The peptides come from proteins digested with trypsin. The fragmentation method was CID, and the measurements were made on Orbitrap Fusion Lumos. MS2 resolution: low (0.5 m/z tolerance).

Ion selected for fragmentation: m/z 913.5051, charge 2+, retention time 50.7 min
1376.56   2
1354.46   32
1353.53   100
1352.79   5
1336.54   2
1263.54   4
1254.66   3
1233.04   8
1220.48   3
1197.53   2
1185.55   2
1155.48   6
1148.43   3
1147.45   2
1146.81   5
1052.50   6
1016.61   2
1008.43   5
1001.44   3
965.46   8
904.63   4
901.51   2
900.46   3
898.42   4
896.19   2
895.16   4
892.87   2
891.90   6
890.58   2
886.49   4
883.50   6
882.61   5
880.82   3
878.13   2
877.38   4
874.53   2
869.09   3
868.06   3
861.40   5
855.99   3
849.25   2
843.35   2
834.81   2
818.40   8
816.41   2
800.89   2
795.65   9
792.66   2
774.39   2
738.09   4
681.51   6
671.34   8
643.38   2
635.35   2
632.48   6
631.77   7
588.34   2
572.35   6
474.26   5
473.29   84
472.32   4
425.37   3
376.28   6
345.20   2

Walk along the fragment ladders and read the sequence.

The neutral mass calculated from the precursor m/z 913.5051 and charge 2+ is 1824.996 Da.

y ladder as read from the C-terminus, with water plus a proton (19.018) as the base:
y1 376.28: +357.26 = K(+229.16)
y2 473.29: +97.01 = P
y3 588.34: +115.05 = D
y4 774.39: +186.05 = W
y5 861.40: +87.01 = S
y6 1008.43: +147.03 = F
y7 1155.48: +147.05 = F
y8 1254.66: +99.18 = V
From the last y ion to the whole peptide (MH+): 571.34 = a gap that fits R + W, after taking off the terminal +229.16 (order open)

From a start of one proton (1.007), the b ions read from the N-terminal end:
b1 345.20: +344.19 = D with the terminal +229.16
b3 572.35: +227.15 = a gap that fits A + R, or L/I + N, or Q + V (order open)
b4 671.34: +98.99 = V
b5 818.40: +147.06 = F
b6 965.46: +147.06 = F
b7 1052.50: +87.04 = S
b9 1353.53: +301.03 = a gap that fits D + W (order open)
How far from the last b ion to MH+ minus water? 454.46 = a gap that fits K(+229.16) + P (order open)

Partial sequence: (tmt)-D[227.15 Da]VFFSWDPK(tmt).

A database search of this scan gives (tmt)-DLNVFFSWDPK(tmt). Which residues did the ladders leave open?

Gap 227.15 -> LN (227.127)
Its calculated mass is 1824.982 Da, and the precursor gives 1824.996.

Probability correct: 0.99
Fragment matches: 376.28 [y1], 473.29 [y2], 588.34 [y3], 774.39 [y4], 861.40 [y5], 1008.43 [y6], 1155.48 [y7], 1254.66 [y8], 345.20 [b1], 572.35 [b3], 671.34 [b4], 818.40 [b5], 965.46 [b6], 1052.50 [b7], 1353.53 [b9], 843.35 [y5-H2O], 1220.48 [b8-H2O], 1336.54 [b9-NH3], 643.38 [a4], 474.26 [y2 isotope], 1354.46 [b9 isotope]